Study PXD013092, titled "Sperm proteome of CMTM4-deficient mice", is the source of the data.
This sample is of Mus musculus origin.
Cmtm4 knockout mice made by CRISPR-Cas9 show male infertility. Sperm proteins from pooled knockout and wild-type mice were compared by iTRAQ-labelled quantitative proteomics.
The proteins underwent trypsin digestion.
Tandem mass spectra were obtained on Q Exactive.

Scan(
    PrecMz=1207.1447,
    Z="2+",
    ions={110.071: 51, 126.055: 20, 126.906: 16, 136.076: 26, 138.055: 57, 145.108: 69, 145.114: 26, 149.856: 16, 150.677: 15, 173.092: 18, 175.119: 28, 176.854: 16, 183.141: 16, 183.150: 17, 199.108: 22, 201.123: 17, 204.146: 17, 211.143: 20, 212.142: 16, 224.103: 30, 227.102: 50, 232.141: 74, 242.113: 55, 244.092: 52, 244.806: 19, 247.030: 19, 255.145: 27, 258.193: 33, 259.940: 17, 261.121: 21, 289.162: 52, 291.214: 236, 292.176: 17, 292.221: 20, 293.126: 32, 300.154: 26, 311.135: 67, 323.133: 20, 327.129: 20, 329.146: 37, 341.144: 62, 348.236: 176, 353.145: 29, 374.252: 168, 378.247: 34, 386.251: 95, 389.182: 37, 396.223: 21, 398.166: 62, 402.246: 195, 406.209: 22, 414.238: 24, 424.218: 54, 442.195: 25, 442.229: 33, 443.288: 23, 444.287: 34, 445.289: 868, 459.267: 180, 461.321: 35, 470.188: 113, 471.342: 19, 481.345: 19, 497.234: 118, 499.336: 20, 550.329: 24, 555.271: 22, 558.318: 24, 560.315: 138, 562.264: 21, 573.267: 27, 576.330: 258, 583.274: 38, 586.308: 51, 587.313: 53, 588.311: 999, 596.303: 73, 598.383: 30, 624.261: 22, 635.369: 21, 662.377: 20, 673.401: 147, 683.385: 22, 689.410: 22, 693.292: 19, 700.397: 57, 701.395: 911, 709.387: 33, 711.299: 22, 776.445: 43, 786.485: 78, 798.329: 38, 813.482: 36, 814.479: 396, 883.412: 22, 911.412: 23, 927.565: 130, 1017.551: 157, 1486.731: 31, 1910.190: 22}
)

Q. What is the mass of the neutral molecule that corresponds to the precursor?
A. Using (m/z − 1.00728) × 2, the mass is 2412.275 Da.

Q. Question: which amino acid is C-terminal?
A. That is lysine (K).

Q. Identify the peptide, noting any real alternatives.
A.
#1 (itraq4)-SGLGELILPENEPGSSIMPGK(itraq4), probability 99%

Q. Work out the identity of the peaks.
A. 145.108: intact tag | 183.150: int. LP-CO | 199.108: int. PE-CO | 201.123: int. SI | 204.146: a1 | 211.143: int. LP | 224.103: int. PGS-H2O | 227.102: int. PE | 232.141: b1 | 242.113: int. PGS | 244.092: int. EN | 289.162: b2 | 291.214: y1 | 300.154: int. LGE | 323.133: int. PEN-H2O | 329.146: int. PGSS | 341.144: int. PEN | 348.236: y2 | 374.252: a3 | 398.166: int. NEPG | 402.246: b3 | 442.229: int. PGSSI | 445.289: y3 | 459.267: b4 | 470.188: int. PENE | 558.318: y4-H2O | 560.315: a5 | 573.267: int. PGSSIM | 576.330: y4 | 588.311: b5 | 624.261: int. PENEPG | 673.401: a6 | 683.385: b6-H2O | 689.410: y5 | 701.395: b6 | 776.445: y6 | 786.485: a7 | 814.479: b7 | 927.565: b8 | 1017.551: y9 | 1486.731: y13

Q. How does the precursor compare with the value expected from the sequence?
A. With a calculated m/z of 1207.1480, the error comes to -2.7 ppm.

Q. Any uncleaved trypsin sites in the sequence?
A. No.